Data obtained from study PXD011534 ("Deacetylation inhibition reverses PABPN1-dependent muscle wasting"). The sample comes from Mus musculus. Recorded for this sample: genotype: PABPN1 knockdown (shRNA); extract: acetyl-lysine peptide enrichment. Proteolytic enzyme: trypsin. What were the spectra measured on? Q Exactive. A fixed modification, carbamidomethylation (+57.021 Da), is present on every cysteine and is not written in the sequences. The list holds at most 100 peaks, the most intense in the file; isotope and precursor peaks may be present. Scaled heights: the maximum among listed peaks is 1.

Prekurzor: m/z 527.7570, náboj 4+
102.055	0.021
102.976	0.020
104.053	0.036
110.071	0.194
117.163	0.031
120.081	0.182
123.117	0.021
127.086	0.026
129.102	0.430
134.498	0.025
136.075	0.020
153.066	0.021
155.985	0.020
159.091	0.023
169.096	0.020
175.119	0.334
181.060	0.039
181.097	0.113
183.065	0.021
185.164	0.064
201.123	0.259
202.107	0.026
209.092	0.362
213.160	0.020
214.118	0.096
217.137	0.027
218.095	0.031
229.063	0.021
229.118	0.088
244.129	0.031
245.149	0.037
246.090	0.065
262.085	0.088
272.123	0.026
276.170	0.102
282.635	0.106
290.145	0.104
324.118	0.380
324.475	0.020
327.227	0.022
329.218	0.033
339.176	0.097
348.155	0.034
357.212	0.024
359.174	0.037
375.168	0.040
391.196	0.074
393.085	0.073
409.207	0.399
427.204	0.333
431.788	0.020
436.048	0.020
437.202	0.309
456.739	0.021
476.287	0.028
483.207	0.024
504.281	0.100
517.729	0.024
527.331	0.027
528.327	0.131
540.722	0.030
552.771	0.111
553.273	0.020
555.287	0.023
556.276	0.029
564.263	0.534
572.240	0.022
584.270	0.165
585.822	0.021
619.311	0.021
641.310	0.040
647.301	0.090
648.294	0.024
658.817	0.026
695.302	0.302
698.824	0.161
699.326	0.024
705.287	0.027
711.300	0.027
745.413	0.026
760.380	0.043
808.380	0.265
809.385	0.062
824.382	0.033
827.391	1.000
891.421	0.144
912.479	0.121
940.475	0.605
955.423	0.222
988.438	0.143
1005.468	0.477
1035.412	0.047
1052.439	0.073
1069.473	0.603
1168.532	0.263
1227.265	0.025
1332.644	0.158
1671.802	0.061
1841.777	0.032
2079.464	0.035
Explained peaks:
- 175.119: y1
- 290.145: y2
- 427.204: y3
- 564.263: y4
- 282.635: y4++
- 695.302: y5
- 348.155: y5++
- 808.380: y6
- 955.423: y7
- 1069.473: y8
- 1168.532: y9
- 641.310: y10++
- 698.824: y11++
- 1671.802: y13
- 209.092: b2
- 324.118: b3
- 437.202: b4
- 584.270: b5
- 827.391: b7
- 940.475: b8
- 891.421: y7-CH4SO
- 1005.468: y8-CH4SO
- 1052.439: y8-NH3
- 1332.644: y11-CH4SO
- 181.097: a2
- 409.207: a4
- 556.276: a5
- 912.479: a8
- 185.164: internal-IV-CO
- 201.123: internal-DL-CO
- 213.160: internal-IV
- 214.118: internal-VN
- 229.118: internal-DL
- 244.129: internal-KD
- 262.085: internal-NM[+15.9949]
- 276.170: internal-FK
- 357.212: internal-KDI
- 375.168: internal-NM[+15.9949]L
- 391.196: internal-FKD
- 504.281: internal-DLFK
- 104.053: imm. M
- 110.071: imm. H
- 120.081: imm. F
- 699.326: y11++ isotope
- 809.385: y6 isotope
Best candidate: [-17.0265]-QPDLFKDIVNM[+15.9949]LMHHDR
ID confidence: 0.95
Modified residues: cyclisation to pyroglutamate on the N-terminus and oxidation on M11 | Chemical formula: C92H142N26O27S2 | Theoretical neutral mass: 2106.9979 Da | Mass error: +0.5 ppm | Bond coverage: 15 of 16 | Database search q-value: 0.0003 | Residues whose order the peaks leave open: Q1-P2